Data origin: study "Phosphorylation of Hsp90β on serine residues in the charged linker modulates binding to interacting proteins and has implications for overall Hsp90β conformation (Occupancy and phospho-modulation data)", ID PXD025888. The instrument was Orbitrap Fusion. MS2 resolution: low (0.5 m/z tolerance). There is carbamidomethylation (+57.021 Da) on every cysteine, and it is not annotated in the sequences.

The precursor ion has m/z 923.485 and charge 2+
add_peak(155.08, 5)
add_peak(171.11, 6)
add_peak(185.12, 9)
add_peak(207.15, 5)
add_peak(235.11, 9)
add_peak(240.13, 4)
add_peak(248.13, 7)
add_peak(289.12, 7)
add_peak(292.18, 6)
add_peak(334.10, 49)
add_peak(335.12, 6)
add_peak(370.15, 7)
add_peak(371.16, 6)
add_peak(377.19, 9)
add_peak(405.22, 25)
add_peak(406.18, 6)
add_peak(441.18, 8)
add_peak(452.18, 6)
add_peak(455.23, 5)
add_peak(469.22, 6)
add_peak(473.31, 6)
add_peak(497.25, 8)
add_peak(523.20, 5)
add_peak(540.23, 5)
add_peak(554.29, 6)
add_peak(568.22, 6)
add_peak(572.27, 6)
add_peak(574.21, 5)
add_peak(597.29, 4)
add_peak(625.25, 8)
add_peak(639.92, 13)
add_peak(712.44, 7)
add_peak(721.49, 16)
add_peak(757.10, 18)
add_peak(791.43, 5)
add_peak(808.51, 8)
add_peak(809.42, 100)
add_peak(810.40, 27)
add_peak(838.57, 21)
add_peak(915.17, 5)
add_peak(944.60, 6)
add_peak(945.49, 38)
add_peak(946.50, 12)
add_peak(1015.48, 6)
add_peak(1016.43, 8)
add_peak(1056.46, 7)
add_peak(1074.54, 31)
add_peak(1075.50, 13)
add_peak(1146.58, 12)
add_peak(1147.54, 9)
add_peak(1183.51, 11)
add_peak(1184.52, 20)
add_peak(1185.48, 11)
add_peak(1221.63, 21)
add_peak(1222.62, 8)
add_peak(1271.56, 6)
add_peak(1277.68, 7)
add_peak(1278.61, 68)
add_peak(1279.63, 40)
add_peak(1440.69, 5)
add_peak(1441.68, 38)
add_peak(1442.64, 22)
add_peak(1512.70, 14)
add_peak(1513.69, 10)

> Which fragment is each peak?
171.11  b2
185.12  y1
334.10  b3
377.19  a4
405.22  b4
406.18  b4 isotope
441.18  y3
473.31  y8++
540.23  a5
554.29  y4
568.22  b5
597.29  a6
639.92  y11++
721.49  y12++
757.10  y13++
791.43  y7-H2O
809.42  y7
810.40  y7 isotope
838.57  y14++
945.49  y8
946.50  y8 isotope
1056.46  y9-H2O
1074.54  y9
1075.50  y9 isotope
1221.63  y10
1222.62  y10 isotope
1278.61  y11
1279.63  y11 isotope
1441.68  y12
1442.64  y12 isotope
1512.70  y13
1513.69  y13 isotope

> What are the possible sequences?
1. GIYAYGFEK[+8.0142]PSAIQQR[+10.0083]	0.99

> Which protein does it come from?
Eukaryotic initiation factor 4A-I (EIF4A1, P60842), residues 46 to 61 (shared; other genes: 2).

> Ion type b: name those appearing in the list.
b2, b3, b4 and b5.